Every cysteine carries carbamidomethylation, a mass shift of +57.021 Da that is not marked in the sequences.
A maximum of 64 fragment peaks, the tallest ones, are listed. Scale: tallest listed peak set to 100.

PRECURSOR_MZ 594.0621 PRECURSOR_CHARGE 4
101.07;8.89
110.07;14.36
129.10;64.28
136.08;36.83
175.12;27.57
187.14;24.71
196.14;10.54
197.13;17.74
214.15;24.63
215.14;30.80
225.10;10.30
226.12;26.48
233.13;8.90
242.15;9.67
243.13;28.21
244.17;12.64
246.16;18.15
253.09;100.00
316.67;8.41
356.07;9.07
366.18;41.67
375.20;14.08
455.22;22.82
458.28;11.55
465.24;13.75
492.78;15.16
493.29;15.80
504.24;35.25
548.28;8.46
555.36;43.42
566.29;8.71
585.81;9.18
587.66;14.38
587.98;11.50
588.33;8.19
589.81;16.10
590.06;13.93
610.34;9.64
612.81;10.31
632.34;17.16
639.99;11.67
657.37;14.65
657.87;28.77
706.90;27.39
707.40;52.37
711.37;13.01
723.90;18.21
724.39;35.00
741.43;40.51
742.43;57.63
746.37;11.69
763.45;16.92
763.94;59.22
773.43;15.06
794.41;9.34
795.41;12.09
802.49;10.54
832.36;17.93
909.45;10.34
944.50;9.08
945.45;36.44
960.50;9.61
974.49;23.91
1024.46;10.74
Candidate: QLTIHRPLNYIDYNKEEAR
Certainty: firm, 99%
Runners-up: none
PTMs: none
Calculated mass: 2372.2237 Da
Measured neutral mass: 2372.219 Da
Fragment matches: {"175.12": "y1", "246.16": "y2", "375.20": "y3", "504.24": "y4", "632.34": "y5", "316.67": "y5(2+)", "746.37": "y6", "909.45": "y7", "455.22": "y7(2+)", "1024.46": "y8", "639.99": "y15(3+)", "711.37": "y17(3+)", "242.15": "b2", "610.34": "b10-NH3(2+)", "723.90": "b12-H2O(2+)", "724.39": "b12-NH3(2+)", "101.07": "a1", "214.15": "a2", "589.81": "precursor-NH3(4+)", "110.07": "imm. H", "136.08": "imm. Y", "590.06": "precursor-NH3(4+)+i"}
Looks chimeric with: DHIVTLDNKGEPALVR, 3+, precursor 592.99. Ions: b2 253.09, b3 366.18, b4 465.24, y5 555.36, b5 566.29, y7 741.43, b7 794.41

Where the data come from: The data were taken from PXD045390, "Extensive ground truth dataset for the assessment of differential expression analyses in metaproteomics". Digestion: trypsin. Mass spectrometer Orbitrap Exploris 480, fragmentation HCD.